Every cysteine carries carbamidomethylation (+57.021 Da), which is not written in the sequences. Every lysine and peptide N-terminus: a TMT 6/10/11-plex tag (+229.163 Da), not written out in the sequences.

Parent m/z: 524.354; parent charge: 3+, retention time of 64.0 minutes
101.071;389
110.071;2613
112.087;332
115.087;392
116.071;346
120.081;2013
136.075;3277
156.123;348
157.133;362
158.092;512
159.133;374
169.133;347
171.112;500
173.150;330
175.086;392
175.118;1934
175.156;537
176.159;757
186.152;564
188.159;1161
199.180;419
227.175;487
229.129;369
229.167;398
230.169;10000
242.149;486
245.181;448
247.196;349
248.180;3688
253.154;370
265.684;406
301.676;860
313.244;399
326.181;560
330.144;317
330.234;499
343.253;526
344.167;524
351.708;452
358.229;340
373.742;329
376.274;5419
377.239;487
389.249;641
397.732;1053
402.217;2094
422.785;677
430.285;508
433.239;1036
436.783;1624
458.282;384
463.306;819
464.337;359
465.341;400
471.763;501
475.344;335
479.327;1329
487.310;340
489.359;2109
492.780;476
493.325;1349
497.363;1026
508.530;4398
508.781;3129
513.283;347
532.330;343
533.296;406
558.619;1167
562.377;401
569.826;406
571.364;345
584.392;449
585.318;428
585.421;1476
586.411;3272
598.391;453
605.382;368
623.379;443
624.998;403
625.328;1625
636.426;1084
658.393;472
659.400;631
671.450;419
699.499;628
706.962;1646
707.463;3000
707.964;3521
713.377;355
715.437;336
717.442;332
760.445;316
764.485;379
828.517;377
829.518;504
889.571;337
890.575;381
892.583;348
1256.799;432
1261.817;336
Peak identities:
intact tag	230.17
y2^2+	245.18
y1	376.27
b2	402.22
b4^2+	436.78
a3	487.31
y2	489.36
b5^2+	493.33
y6^2+	585.42
y3	586.41
b7^2+	598.39
y4	699.50
Candidate sequences: {"GDLKLPLK": "strong, 95%"}
Modifications: only the fixed ones; Monoisotopic mass: 1570.0426 Da; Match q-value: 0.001; From protein: Neuroblastoma amplified sequence (Nbas, E9Q411); Order not shown by the fragments: G1-D2, L3-K4

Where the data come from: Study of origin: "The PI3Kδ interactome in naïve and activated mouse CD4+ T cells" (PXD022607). The sample was prepared from Mus musculus. Digestion protease: trypsin. Fragmentation by HCD; spectra measured on Q Exactive Plus.